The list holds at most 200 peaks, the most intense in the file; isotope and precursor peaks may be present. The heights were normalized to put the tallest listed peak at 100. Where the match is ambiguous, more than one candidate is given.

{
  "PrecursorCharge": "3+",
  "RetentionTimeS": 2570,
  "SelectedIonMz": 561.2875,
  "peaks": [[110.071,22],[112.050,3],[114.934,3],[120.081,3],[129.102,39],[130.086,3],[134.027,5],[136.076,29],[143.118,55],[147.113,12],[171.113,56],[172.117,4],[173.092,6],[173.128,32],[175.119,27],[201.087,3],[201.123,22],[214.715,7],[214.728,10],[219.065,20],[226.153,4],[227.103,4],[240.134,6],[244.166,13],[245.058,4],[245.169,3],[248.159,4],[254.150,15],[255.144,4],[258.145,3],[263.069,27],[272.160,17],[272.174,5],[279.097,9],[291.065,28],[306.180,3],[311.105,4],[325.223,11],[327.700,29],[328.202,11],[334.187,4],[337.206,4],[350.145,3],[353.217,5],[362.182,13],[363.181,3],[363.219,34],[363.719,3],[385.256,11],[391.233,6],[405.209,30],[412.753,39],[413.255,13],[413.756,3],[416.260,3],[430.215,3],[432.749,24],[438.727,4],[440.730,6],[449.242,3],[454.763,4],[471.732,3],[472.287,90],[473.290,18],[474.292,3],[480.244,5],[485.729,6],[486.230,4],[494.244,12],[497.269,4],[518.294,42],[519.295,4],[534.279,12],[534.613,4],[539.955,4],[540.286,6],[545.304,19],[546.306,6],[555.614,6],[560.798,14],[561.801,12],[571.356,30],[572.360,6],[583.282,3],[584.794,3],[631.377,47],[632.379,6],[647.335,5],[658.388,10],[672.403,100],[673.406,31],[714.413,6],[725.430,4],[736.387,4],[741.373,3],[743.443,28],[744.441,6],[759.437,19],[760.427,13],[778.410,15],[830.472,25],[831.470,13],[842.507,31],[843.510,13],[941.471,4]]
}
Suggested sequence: KEKEPEYM[+15.9949]LLTER
Match confidence: 0.99
Runners-up: none
Calculated monoisotopic mass: 1680.8393 Da; Share of listed intensity explained: 17%; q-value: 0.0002; Species: Mus musculus; Observed mass: 1680.841 Da; Order taken from the database: K1-E2, K3-E6, T11-E12
Labelled peaks:
631.377,y5
518.294,y4
405.209,y3
136.076,immonium Y
175.119,y1
778.410,y6
362.182,b6-H2O++
632.379,y5 M+1
555.614,prec-NH3+++
540.286,prec-CH4SO+++ M+1
240.134,b2-H2O
714.413,y6-CH4SO
519.295,y4 M+1
539.955,prec-CH4SO+++
941.471,y7
497.269,b4-H2O
741.373,b6
258.145,b2

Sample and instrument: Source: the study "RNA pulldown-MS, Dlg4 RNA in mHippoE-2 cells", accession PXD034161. Sample species: Mus musculus. Digestion protease: trypsin. Recorded on Q Exactive HF.